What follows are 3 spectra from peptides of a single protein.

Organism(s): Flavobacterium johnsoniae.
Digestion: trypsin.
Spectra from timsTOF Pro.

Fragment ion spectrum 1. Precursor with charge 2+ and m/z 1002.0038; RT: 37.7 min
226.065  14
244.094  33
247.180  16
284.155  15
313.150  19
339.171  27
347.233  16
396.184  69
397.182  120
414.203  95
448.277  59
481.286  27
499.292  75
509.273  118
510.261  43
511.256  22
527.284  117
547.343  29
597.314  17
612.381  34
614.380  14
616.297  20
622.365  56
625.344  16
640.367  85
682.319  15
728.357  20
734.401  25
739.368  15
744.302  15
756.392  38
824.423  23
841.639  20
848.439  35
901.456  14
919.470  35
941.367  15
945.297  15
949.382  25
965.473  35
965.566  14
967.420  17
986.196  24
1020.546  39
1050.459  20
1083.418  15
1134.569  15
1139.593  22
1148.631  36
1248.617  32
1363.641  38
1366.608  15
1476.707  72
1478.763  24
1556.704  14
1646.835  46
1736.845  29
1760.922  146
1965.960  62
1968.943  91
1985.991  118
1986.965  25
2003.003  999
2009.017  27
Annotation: y3 at 347.233; y4 at 448.277; y5 at 547.343; y8 at 848.439; y9 at 919.470; y11 at 1134.569; y12 at 1248.617; y13 at 1363.641; y13²⁺ at 682.319; y14 at 1476.707; y16 at 1646.835; b2 at 244.094; b4 at 414.203; b5 at 527.284; b6 at 640.367; y9-H2O at 901.456; y12-NH3²⁺ at 616.297; b3-H2O at 339.171; b4-H2O at 396.184; b5-H2O at 509.273; b5-NH3 at 510.261; b6-H2O at 622.365; b9-H2O at 965.473; a5 at 499.292; prec at 2003.003
Sequence: ENLGILDNNTADDAVTTVK, 99%

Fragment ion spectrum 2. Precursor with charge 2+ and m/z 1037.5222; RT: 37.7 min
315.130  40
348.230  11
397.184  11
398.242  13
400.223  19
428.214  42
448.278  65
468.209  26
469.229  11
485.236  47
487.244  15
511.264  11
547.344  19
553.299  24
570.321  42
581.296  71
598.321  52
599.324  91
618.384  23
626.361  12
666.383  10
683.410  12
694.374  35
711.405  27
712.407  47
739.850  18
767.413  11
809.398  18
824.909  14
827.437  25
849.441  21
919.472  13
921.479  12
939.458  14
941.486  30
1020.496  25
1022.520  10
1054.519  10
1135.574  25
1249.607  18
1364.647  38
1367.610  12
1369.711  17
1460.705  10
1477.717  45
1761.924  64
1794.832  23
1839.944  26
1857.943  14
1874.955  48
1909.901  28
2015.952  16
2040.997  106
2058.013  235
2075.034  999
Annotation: y4 at 448.278; y5 at 547.344; y6 at 618.384; y9 at 919.472; b3 at 315.130; b4 at 428.214; b5 at 485.236; b6 at 598.321; b7 at 711.405; b10 at 1054.519; b5-NH3 at 468.209; b6-NH3 at 581.296; b7-NH3 at 694.374; b8-NH3 at 809.398; b19-H2O at 1909.901; a4 at 400.223; a7 at 683.410
Sequence: AENLGILDNNTADDAVTTVK, 99%

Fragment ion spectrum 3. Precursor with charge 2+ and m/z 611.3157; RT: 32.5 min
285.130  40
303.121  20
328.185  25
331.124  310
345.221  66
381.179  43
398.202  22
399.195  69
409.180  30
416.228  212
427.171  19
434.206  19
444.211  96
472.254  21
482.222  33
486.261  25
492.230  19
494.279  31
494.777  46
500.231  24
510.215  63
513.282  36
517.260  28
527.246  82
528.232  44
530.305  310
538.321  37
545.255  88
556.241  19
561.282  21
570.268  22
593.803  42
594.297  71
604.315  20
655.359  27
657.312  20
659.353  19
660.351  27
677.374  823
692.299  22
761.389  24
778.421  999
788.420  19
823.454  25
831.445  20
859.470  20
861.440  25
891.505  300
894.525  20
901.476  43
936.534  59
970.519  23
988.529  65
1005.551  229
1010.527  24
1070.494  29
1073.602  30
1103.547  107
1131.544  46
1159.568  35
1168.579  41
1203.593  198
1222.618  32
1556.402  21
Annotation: y3 at 345.221; y5 at 530.305; y6 at 677.374; y7 at 778.421; y8 at 891.505; y9 at 1005.551; b3 at 331.124; b4 at 444.211; b5 at 545.255; y5-NH3 at 513.282; y6-NH3 at 660.351; y7-NH3 at 761.389; y9-NH3 at 988.529; y9-H2O²⁺ at 494.279; y10-NH3 at 1103.547; b5-H2O at 527.246; b5-NH3 at 528.232; a5 at 517.260; internal TFNA at 434.206
Sequence: TDNLTFNAGLR, 99%

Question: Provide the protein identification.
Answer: Outer membrane receptor proteins, mostly Fe transport (SAMN05444388_101690, A0A1M5H4G5).

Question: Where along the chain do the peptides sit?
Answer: TDNLTFNAGLR (569-579), AENLGILDNNTADDAVTTVK (596-615), ENLGILDNNTADDAVTTVK (597-615).

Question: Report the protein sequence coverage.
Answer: They cover 4% of the protein, 31 of its 879 residues.